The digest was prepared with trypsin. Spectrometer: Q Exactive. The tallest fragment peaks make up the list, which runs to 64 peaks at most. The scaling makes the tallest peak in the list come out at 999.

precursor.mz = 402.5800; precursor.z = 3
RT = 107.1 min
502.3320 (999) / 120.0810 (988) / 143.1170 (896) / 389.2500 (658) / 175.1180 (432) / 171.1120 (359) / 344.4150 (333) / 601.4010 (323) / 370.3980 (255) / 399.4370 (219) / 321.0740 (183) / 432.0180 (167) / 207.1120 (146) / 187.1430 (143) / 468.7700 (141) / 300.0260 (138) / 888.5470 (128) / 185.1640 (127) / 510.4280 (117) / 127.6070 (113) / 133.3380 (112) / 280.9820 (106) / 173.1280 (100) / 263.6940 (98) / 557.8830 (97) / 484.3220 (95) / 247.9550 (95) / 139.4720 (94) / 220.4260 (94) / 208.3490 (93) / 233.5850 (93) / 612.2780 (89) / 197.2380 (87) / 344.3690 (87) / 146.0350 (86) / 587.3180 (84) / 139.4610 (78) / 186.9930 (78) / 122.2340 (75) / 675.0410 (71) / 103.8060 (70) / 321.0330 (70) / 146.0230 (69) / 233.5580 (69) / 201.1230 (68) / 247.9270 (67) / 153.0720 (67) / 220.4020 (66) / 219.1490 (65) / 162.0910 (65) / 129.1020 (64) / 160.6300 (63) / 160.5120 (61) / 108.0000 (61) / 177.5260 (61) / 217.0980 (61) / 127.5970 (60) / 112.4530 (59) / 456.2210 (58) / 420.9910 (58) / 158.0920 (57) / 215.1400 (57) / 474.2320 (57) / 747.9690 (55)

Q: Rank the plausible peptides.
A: AVFSSLVLTLR (0.99)

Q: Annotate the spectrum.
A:
- y4, 502.3320
- immonium F, 120.0810
- a2, 143.1170
- y3, 389.2500
- y1, 175.1180
- b2, 171.1120
- y5, 601.4010
- internal LT-CO, 187.1430
- y8, 888.5470
- internal SL-CO, 173.1280
- y4-H2O, 484.3220
- b6-H2O, 587.3180
- internal SL, 201.1230
- y1-NH3, 158.0920
- internal LT, 215.1400
- b5-H2O, 474.2320

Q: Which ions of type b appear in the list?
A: b2.

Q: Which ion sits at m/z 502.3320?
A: Ion y4 is the peak at m/z 502.3320: the last 4 residues (LTLR), charge 1+.

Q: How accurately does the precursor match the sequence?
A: The error is +0.2 ppm relative to the theoretical m/z of 402.5799.

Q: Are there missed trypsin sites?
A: The peptide contains none.